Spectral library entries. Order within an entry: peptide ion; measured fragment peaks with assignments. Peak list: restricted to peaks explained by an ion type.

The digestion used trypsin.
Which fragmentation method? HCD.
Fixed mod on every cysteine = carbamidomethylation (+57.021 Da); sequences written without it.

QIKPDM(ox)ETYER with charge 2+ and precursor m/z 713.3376
* peak 136.0761 0.023 "imm(Y)"
* peak 175.1193 0.202 "y1"
* peak 214.1554 0.353 "a2"
* peak 224.1395 0.294 "b2-H2O"
* peak 242.1503 0.117 "b2"
* peak 352.2346 0.101 "b3-H2O"
* peak 528.7203 0.075 "y8^2"
* peak 560.7673 0.034 "y9-CH4SO^2"
* peak 564.3130 0.037 "b5-H2O"
* peak 568.2731 0.114 "y4"
* peak 592.7675 0.096 "y9^2"
* peak 697.3133 0.068 "y5"
* peak 704.3307 0.103 "precursor-H2O^2"
* peak 780.3514 0.279 "y6-CH4SO"
* peak 844.3511 0.133 "y6"
* peak 895.3760 0.073 "y7-CH4SO"
* peak 959.3783 0.027 "y7"
* peak 992.4337 1.000 "y8-CH4SO"
* peak 1056.4303 0.577 "y8"
* peak 1120.5275 0.126 "y9-CH4SO"
* peak 1184.5212 0.092 "y9"
Chance of being right: 0.99